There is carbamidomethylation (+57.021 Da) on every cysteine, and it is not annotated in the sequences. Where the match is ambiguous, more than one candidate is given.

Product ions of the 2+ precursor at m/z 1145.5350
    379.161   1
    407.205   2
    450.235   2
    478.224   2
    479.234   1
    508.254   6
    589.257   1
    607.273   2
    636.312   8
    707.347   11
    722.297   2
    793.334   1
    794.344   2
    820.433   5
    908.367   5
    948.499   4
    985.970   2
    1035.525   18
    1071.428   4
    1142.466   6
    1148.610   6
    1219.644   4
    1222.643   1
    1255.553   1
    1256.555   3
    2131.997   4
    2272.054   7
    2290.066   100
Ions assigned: y3 +TMR 407.21, y4 +T 508.25, y5 +Q 636.31, y6 +A 707.35, y7 +L 820.43, y8 +Q 948.50, y9 +S 1035.53, y10 +I 1148.61, y11 +A 1219.64, y19 2132.00, b4 379.16, b5 +V 478.22, b6 +E 607.27, b7 +D 722.30, b8 +A 793.33, b9 +D 908.37, b10 +Y 1071.43, b11 +A 1142.47, b12 +I 1255.55, b6-H2O 589.26, a5 450.24, parent 2290.07
Top hit: ASYGVEDADYAISQLAQTTMR (99%)
Modified residues: none; Formula: C97H152N26O36S; Error: -1.3 ppm; Backbone bonds with an ion: 16 of 20; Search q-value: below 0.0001; From protein: Uncharacterized protein C16G5.07c (SPBC16G5.07c, O60121); Protein positions: 130-150; Organism: Schizosaccharomyces pombe; Residues whose order the peaks leave open: A1-S2, Y3-G4, T19-R21

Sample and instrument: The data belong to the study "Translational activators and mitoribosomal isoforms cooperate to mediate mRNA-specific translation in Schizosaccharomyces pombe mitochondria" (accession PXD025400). Sample origin: Schizosaccharomyces pombe 927. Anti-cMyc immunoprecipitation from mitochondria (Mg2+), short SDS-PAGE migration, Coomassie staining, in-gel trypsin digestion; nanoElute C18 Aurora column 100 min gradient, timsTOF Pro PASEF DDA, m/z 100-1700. The sample: material: mitochondria; extract: anti-cMyc immunoprecipitate. Protease for the digest: trypsin. Spectra from timsTOF Pro.